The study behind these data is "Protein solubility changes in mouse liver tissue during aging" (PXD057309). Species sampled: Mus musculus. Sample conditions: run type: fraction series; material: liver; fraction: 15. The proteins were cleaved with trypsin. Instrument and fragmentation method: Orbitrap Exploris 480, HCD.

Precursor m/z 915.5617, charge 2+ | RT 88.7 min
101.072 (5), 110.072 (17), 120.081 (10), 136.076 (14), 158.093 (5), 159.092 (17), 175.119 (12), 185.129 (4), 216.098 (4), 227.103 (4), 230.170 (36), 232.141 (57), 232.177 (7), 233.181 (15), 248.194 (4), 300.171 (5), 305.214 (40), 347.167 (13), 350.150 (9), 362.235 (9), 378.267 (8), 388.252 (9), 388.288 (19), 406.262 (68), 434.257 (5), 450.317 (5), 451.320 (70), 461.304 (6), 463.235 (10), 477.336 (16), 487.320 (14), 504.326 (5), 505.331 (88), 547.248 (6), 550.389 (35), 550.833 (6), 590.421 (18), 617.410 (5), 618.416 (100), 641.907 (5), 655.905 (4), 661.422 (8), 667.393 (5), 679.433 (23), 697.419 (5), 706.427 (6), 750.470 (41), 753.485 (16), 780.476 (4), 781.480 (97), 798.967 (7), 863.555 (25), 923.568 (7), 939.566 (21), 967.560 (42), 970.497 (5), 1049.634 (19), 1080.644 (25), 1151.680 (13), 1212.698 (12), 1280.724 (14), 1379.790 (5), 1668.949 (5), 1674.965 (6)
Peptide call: [TMTpro]-TVIYWLAEVK[TMTpro] (prob. 0.99)
Modifications: a TMTpro tag on the N-terminus and a TMTpro tag on K10; Theoretical neutral mass: 1829.0948 Da; Error: +7.7 ppm; Matched intensity: 73%; From protein: Bis(5'-nucleosyl)-tetraphosphatase [asymmetrical] (Nudt2, P56380); Residues: 90-99; Taxon: Mus musculus; Residues the ladder does not order: none
Explained peaks: immonium Y at 136.076; immonium W at 159.092; int LA at 185.129; int WL at 300.171; cleaved tag at 305.214; int YW at 350.150; a1 at 378.267; b1 at 406.262; y1 at 451.320; int IYW at 463.235; a2 at 477.336; b2-H2O at 487.320; b2 at 505.331; y2 at 550.389; a3 at 590.421; b3 at 618.416; y3-H2O at 661.422; y3 at 679.433; y4 at 750.470; a4 at 753.485; b4 at 781.480; y5 at 863.555; a5 at 939.566; b5 at 967.560; y6 at 1049.634; b6 at 1080.644; b7 at 1151.680; y7 at 1212.698; b8 at 1280.724; b9 at 1379.790